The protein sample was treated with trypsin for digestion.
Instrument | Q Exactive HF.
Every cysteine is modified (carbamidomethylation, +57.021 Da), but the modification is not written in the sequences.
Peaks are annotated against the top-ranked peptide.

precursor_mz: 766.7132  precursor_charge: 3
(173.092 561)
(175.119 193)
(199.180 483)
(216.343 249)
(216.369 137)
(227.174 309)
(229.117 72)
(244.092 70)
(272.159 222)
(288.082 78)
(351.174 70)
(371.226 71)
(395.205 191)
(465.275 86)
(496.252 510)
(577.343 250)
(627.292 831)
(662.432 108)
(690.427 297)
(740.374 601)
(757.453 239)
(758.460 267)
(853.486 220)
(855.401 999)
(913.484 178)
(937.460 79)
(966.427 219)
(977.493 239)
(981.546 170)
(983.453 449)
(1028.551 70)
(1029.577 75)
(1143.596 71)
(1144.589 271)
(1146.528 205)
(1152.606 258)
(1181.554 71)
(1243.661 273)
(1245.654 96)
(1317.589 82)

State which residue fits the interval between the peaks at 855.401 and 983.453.
Peak-to-peak difference 128.052; matches glutamine (Q), residue mass 128.059.

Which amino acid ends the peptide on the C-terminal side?
R, arginine.

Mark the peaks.
855.40: y7; 627.29: y5; 740.37: y6; 496.25: y4; 199.18: a2; 983.45: y8; 227.17: b2; 690.43: b6; 1152.61: b10; 577.34: b5; 853.49: b7; 966.43: y8-NH3; 1146.53: y9; 175.12: y1; 395.21: y3; 981.55: b8; 662.43: a6; 1317.59: y11; 229.12: DI internal; 244.09: QD internal; 351.17: VNH internal

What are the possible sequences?
1. LLVNHLYQGNYQDIMTGYR, 0.99

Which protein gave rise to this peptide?
Uncharacterized protein (Q8KZ89), residues 137 to 155 (other genes whose proteins hold it: 1).

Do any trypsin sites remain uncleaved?
Zero.

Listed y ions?
y1, y3, y4, y5, y6, y7, y8, y9 and y11.